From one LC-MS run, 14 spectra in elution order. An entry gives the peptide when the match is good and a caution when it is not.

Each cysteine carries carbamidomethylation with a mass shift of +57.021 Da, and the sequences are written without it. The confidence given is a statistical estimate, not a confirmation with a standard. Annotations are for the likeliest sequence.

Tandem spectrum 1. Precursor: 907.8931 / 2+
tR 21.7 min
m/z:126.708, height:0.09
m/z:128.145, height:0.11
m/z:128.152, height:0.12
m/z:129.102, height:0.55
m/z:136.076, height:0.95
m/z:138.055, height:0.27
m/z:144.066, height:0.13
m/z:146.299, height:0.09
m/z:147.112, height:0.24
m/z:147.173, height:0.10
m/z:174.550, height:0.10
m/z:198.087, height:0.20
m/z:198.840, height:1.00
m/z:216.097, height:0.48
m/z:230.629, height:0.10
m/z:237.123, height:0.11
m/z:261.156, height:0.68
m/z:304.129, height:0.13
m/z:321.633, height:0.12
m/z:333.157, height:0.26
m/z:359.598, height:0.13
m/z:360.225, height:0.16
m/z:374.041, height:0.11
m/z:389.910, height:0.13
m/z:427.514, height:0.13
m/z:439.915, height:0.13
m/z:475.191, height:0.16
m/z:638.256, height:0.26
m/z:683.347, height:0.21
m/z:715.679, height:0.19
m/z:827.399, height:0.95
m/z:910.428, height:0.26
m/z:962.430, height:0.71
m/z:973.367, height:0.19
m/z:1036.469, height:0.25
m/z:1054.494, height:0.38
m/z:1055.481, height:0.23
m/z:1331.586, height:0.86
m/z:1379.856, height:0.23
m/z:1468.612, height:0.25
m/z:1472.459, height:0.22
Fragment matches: none made
Likeliest peptide: none found

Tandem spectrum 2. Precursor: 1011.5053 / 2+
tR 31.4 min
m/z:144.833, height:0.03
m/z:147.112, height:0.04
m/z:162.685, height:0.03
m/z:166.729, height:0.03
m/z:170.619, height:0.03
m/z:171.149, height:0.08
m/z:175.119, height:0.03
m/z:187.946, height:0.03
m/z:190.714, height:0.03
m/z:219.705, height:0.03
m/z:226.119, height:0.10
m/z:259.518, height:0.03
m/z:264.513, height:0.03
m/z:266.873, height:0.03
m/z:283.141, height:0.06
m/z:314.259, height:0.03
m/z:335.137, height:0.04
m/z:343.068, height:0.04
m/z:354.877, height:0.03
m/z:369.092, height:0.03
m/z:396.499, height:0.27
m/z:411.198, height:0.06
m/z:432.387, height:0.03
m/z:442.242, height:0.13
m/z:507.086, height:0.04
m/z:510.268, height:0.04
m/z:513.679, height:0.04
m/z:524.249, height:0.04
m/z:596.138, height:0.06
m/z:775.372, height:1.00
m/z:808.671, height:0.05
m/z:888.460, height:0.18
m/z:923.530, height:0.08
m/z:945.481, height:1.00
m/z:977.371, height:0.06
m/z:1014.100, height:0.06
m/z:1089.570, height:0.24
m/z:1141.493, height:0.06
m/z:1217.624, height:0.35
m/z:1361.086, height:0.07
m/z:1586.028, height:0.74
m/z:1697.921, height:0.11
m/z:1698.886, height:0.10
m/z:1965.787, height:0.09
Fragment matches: none made
Likeliest peptide: no confident match

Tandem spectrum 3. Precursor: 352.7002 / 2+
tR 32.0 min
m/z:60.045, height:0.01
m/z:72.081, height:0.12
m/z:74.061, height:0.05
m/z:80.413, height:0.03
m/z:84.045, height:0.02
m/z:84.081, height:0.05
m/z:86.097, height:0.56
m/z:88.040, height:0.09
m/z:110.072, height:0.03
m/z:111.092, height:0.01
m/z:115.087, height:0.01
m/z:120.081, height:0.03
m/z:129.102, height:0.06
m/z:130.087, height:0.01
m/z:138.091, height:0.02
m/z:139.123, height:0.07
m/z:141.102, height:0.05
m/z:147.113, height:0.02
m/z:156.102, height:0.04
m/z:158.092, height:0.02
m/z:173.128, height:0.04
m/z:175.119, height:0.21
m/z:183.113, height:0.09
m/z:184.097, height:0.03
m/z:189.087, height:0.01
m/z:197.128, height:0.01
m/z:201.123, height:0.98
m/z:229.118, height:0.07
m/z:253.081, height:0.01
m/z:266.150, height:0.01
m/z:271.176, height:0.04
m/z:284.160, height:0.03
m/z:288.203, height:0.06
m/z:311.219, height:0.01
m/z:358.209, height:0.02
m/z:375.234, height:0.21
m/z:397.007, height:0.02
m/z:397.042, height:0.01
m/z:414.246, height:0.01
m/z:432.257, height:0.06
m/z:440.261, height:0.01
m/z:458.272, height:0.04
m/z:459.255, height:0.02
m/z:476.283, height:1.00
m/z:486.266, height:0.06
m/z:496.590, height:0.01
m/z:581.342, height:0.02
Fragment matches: none made
Likeliest peptide: not identified

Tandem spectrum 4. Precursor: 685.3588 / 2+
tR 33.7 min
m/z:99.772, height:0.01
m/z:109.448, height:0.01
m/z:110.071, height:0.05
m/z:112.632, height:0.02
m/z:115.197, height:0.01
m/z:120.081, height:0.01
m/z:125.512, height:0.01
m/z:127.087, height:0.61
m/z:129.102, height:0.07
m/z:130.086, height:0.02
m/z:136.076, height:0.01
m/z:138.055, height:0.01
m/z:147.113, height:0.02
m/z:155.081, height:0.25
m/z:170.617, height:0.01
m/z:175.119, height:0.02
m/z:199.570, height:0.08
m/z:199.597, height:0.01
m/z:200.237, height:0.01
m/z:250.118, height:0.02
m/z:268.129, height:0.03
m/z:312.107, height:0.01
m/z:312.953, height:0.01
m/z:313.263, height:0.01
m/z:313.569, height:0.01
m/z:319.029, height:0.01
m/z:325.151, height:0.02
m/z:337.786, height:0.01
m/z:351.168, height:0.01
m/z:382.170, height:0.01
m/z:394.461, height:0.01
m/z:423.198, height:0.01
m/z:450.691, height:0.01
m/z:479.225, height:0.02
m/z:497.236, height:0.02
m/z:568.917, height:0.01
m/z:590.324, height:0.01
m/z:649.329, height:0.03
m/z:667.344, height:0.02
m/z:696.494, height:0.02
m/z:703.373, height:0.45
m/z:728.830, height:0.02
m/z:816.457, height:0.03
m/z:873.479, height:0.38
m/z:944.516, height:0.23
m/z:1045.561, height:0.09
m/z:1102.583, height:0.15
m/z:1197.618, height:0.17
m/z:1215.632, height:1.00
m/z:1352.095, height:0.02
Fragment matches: none made
Likeliest peptide: no peptide assigned

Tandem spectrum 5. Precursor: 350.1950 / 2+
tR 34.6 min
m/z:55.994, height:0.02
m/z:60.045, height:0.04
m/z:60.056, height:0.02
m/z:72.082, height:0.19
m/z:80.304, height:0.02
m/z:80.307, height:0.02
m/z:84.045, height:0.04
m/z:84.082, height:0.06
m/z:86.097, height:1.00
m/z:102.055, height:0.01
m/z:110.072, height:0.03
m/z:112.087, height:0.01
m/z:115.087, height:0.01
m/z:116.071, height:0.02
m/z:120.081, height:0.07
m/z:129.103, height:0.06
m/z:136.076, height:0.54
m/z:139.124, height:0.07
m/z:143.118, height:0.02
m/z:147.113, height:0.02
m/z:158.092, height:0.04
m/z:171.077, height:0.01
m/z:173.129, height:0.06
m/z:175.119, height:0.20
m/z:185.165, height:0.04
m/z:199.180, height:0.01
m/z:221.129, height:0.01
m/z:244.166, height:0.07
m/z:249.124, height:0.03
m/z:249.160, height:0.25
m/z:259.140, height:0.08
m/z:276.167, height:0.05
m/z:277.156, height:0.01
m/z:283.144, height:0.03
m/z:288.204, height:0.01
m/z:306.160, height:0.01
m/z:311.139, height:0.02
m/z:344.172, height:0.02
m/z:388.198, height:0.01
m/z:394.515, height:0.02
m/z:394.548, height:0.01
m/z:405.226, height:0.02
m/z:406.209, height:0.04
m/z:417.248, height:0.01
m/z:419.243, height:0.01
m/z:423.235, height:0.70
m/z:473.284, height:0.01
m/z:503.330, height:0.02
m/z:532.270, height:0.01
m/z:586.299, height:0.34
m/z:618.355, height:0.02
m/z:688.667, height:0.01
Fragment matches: none made
Likeliest peptide: none found

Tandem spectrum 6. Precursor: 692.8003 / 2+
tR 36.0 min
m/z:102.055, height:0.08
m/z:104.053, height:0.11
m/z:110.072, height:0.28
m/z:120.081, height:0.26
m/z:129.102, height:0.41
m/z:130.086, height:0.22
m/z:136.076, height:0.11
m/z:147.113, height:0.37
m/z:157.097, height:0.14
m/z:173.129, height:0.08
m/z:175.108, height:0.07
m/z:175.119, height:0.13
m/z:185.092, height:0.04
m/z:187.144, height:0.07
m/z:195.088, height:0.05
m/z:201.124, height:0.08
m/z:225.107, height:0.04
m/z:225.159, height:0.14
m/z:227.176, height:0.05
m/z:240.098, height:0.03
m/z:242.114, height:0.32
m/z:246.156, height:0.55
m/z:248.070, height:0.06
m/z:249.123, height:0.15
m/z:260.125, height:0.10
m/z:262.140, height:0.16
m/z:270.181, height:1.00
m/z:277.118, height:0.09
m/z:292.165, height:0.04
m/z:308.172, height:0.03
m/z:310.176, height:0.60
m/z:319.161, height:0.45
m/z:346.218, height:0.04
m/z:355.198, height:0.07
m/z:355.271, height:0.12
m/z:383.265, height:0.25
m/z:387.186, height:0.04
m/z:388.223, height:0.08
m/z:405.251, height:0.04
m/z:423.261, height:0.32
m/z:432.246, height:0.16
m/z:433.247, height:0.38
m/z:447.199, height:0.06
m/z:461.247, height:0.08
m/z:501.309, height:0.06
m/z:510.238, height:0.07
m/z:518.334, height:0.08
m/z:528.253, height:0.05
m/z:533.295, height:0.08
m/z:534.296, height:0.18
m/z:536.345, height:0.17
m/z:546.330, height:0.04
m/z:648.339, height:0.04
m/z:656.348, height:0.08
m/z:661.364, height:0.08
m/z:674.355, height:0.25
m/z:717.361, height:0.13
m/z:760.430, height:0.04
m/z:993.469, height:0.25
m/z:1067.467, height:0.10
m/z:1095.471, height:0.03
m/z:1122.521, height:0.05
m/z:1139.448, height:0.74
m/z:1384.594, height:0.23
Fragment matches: {"147.113": "y1+ +K", "717.361": "y6+", "1095.471": "y9+ +SMC", "129.102": "y1-H2O+", "130.086": "y1-NH3+", "185.092": "b2-H2O+", "175.108": "a2+", "262.140": "a3+", "1384.594": "precursor+", "104.053": "imm M"}
Likeliest peptide: TTSSMCPDNMIK
Certainty: low, 50%

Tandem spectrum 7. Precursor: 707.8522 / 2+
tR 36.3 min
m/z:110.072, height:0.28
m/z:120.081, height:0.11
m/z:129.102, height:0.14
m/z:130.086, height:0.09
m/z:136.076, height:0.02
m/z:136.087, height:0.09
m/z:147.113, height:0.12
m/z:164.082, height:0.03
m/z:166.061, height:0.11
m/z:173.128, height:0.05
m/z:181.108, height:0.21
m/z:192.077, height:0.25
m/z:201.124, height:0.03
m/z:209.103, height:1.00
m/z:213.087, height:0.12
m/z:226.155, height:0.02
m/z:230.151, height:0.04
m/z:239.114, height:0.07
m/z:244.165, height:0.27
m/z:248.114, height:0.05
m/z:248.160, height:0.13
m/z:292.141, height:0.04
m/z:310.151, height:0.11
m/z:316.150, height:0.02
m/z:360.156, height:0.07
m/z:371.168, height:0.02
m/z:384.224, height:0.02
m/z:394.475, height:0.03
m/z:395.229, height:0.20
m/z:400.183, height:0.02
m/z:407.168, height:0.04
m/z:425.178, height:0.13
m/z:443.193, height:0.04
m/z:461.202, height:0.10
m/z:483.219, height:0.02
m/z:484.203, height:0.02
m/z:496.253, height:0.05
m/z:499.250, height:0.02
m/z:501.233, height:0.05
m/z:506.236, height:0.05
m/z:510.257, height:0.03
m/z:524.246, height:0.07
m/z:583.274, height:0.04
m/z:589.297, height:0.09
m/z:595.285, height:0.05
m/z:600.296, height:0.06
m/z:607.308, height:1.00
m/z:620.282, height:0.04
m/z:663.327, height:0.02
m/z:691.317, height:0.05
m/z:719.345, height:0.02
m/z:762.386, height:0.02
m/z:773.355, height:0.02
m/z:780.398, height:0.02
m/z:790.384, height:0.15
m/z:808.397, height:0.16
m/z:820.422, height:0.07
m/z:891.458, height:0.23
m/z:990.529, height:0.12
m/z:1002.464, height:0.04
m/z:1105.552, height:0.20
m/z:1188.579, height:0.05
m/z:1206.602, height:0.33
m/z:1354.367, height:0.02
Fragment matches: none made
Likeliest peptide: no reliable match

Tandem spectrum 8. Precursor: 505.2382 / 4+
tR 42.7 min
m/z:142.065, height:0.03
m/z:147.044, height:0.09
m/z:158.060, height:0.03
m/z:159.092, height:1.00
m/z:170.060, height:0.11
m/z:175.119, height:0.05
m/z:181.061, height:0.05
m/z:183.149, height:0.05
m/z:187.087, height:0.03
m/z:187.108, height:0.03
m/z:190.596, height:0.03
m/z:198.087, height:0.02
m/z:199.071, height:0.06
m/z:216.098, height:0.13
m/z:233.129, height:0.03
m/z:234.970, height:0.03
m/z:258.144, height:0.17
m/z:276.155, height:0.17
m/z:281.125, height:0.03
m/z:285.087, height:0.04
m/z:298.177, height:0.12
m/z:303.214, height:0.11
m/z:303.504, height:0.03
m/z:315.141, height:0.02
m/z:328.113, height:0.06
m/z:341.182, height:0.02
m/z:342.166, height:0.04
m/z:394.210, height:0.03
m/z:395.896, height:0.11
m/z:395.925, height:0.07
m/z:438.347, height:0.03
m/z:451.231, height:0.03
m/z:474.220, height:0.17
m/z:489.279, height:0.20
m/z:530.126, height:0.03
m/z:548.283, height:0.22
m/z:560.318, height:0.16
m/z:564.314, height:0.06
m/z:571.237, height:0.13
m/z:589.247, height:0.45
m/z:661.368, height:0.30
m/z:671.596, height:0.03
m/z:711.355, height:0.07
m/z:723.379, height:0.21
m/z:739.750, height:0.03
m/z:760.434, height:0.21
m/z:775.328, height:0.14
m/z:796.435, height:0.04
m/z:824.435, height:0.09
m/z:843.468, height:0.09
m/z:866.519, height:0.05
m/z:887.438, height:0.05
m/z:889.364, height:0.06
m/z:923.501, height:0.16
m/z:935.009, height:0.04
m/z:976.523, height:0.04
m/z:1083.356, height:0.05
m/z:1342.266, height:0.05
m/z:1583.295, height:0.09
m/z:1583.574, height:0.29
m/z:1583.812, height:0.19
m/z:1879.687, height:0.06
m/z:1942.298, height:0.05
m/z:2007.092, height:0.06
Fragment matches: none made
Likeliest peptide: unknown

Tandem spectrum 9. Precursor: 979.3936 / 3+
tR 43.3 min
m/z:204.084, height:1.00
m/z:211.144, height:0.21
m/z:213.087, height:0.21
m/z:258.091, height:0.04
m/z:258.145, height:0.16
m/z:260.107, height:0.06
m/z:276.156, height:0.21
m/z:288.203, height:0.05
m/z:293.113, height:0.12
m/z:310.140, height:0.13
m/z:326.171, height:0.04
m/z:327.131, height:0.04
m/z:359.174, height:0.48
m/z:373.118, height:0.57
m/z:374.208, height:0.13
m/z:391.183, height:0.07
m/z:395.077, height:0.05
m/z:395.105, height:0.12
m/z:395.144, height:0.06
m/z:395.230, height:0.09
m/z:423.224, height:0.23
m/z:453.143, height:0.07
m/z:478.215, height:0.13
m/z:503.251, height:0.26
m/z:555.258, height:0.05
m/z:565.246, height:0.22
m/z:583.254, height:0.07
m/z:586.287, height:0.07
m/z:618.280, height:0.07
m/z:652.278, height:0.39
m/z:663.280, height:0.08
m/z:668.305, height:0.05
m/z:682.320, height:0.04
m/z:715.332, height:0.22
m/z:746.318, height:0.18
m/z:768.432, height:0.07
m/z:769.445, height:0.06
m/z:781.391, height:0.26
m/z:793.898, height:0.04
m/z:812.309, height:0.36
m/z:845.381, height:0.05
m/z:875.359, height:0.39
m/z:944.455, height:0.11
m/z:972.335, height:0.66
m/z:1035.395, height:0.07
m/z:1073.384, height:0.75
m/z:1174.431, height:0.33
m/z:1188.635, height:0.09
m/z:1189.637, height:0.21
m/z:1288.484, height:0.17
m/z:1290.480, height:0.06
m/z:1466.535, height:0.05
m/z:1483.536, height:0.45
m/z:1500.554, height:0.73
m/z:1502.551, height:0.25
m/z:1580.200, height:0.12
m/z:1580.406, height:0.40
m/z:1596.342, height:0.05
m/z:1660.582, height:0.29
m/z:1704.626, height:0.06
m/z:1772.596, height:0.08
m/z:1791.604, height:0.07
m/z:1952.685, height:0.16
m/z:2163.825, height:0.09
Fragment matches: none made
Likeliest peptide: no confident match

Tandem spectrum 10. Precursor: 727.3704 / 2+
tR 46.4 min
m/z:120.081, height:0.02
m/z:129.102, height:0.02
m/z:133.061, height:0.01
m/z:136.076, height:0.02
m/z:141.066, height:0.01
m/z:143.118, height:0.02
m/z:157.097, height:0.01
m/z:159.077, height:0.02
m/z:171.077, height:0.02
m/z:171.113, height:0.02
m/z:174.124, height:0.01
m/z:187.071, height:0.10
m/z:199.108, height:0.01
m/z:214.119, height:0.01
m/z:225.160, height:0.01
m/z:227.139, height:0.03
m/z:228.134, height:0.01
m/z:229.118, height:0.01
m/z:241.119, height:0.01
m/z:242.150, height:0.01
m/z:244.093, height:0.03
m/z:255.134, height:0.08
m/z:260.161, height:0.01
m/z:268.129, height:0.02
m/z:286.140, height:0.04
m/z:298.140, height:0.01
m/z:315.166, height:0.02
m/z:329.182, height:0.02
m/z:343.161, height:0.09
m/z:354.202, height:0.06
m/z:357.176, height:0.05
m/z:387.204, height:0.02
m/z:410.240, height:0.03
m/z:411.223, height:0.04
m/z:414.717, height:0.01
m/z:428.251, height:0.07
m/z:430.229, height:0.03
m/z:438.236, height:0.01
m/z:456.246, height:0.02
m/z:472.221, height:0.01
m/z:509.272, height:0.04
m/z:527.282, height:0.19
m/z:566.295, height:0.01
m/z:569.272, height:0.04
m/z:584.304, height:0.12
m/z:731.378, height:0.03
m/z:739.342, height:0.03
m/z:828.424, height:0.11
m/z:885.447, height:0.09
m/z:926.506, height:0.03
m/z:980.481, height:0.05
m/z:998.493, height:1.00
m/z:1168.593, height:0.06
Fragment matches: none made
Likeliest peptide: none found

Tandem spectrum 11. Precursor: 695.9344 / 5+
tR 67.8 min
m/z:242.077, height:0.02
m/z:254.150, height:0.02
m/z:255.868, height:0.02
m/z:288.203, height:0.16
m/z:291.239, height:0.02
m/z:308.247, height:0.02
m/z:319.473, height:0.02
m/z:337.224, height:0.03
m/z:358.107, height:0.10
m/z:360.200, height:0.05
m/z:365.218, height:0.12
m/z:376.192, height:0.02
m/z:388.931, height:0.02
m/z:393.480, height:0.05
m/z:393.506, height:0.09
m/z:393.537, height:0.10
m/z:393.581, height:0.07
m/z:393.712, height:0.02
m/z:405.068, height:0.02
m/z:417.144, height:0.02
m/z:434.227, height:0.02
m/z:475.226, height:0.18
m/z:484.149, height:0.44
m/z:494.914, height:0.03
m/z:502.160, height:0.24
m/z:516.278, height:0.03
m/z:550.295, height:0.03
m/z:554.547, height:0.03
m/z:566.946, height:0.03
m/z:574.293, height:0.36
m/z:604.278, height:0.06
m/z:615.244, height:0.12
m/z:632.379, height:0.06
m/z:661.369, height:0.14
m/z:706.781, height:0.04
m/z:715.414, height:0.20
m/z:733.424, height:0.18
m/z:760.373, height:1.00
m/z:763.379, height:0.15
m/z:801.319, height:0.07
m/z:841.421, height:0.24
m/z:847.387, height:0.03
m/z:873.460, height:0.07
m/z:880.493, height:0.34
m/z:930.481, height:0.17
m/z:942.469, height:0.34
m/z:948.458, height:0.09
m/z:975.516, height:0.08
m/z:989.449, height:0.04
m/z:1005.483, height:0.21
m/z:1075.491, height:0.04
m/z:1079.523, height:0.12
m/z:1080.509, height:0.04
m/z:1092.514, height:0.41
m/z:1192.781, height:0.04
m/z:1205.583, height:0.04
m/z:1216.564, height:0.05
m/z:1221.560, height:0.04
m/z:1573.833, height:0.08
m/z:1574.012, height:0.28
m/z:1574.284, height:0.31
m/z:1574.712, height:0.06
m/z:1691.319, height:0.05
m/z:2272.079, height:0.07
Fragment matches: none made
Likeliest peptide: no reliable match

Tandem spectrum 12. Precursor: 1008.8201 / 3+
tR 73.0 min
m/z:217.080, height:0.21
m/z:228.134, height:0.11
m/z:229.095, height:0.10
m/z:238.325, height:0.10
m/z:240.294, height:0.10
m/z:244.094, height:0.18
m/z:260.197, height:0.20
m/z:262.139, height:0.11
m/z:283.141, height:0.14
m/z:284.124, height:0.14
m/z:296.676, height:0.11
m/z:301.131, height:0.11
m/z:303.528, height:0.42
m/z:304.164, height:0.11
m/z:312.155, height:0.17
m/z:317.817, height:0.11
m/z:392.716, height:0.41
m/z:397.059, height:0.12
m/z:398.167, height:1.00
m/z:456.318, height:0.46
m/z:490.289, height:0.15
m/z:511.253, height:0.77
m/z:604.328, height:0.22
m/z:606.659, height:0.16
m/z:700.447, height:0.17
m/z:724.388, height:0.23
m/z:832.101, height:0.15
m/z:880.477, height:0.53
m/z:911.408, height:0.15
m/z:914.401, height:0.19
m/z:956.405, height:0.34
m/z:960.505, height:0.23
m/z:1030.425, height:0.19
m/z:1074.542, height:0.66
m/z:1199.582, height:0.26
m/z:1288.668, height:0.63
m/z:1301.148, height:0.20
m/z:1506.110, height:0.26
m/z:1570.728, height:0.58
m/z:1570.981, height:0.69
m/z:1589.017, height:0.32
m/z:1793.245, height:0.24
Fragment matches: {"260.197": "y2+ +LK", "490.289": "y4+ +ET", "604.328": "y5+ +N", "960.505": "y8+ +NEL", "1074.542": "y9+ +N", "1288.668": "y11+ +TL", "217.080": "b2+ +DT", "312.155": "b3-H2O+"}
Likeliest peptide: DTLNSGGQLLTSEQYETLNNELNETLK
Certainty: high, 90%

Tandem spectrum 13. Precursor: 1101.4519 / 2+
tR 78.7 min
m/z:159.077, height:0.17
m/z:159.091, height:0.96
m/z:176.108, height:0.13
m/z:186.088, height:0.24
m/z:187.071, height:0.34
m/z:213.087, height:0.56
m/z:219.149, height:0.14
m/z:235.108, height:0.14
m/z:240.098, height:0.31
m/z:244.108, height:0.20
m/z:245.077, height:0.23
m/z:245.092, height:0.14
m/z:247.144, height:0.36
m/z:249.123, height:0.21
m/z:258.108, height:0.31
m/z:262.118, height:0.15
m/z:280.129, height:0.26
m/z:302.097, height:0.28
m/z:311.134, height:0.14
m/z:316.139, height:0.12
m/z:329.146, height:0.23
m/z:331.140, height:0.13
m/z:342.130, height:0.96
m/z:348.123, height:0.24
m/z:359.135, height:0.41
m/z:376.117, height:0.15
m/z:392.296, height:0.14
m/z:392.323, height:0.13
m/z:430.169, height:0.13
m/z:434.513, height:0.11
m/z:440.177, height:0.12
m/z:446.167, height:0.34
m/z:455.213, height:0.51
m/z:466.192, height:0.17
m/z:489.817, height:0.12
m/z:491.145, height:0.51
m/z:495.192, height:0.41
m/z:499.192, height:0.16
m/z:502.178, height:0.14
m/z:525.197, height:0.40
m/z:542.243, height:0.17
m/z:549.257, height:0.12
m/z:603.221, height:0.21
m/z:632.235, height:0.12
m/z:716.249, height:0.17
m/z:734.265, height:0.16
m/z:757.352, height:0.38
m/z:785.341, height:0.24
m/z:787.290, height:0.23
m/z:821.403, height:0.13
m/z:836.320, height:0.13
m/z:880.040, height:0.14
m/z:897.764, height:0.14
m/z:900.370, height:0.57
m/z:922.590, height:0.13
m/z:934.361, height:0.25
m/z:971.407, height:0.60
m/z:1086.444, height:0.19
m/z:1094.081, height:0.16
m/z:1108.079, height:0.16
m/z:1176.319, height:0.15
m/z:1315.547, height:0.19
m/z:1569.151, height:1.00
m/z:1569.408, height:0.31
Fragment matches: {"280.129": "y2+ +NF", "466.192": "y4+ +DA", "249.123": "b2+ +FT", "495.192": "b4+ +MD", "262.118": "y2-H2O+", "934.361": "b8-H2O+", "159.091": "imm W"}
Likeliest peptide: FTMDEQEAPDELSGWDANF
Certainty: low, 60%

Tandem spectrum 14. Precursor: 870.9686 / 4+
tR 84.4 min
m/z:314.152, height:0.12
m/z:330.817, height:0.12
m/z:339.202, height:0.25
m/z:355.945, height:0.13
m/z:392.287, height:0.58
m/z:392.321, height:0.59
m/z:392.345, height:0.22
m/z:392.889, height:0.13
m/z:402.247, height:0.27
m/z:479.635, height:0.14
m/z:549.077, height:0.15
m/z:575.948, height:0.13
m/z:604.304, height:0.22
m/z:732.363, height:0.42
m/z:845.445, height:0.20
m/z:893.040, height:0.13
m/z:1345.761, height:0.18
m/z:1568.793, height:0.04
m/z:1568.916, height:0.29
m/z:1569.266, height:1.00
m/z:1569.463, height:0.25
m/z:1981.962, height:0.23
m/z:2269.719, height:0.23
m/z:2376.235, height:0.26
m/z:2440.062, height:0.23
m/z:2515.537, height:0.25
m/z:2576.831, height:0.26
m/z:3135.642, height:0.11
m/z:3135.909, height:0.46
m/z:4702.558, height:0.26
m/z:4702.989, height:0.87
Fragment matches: {"402.247": "y4+", "604.304": "y6+ +SD", "732.363": "y7+ +Q", "845.445": "y8+ +L"}
Likeliest peptide: TTPIQIKYPPVYAVDVYRSLSMLLQSDVGAR
Certainty: low, 60%

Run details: Organism: Schistosoma mansoni. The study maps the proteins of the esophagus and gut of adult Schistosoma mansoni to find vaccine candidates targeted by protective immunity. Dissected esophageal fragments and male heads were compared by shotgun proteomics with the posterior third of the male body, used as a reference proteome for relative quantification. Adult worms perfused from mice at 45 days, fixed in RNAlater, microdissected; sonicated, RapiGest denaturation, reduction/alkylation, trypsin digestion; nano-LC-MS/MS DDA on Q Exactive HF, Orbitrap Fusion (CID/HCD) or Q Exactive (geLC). Sample details: material: esophageal fragment; time: adult, 45 days after mouse infection. Peptides were generated by digestion with trypsin.